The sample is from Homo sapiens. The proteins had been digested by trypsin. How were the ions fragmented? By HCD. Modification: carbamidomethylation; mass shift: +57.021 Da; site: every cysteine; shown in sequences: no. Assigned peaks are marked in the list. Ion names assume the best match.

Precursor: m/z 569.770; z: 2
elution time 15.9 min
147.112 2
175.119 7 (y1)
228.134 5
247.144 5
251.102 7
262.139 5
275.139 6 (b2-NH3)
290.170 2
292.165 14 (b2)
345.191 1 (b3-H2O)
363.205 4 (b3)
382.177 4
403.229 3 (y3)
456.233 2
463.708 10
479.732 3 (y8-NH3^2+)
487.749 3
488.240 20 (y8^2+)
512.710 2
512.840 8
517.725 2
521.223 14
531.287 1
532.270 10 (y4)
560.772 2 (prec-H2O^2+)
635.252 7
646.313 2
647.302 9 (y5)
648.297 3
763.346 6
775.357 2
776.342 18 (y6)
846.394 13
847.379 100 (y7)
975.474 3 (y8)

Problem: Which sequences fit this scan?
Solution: YKAEDEVQ(deam)R, probability 99%

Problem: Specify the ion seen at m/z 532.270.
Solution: The peak at m/z 532.270 comes from y4, that is, the last 4 residues (EVQR), charge 1+.

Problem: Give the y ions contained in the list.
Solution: y1, y3, y4, y5, y6, y7 and y8.

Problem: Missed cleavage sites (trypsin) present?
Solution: 1, C-terminal to K2.